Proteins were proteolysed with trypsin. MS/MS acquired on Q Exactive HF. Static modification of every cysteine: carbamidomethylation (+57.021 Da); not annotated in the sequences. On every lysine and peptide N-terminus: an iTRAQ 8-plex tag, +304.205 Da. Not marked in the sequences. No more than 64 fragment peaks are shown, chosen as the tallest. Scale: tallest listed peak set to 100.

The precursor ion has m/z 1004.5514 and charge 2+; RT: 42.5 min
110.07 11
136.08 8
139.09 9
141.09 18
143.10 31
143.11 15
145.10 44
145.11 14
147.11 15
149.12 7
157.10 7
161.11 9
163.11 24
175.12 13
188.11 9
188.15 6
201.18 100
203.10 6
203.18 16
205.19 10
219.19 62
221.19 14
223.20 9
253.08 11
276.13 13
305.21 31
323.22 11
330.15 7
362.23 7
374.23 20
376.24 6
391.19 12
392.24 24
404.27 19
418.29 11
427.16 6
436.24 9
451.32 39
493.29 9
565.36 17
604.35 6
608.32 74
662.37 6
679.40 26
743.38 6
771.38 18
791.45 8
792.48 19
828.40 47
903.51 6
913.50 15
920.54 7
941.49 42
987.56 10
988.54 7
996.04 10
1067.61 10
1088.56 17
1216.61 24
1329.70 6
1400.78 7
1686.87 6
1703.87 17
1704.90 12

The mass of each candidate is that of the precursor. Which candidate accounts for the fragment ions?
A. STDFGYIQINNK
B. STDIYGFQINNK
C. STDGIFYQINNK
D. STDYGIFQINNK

D fits best. The counts of b and y ions that match are 12 for A, 14 for B, 12 for C and 16 for D.

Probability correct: 99%
Labelled peaks:
136.08 imm. Y
392.24 b1
451.32 y1
493.29 b2
565.36 y2
608.32 b3
662.37 y3-NH3
679.40 y3
743.38 a4
771.38 b4
792.48 y4
828.40 b5
903.51 y5-NH3
920.54 y5
941.49 b6
996.04 precursor-NH3^2+
1067.61 y6
1088.56 b7
1216.61 b8
1329.70 b9
1400.78 y9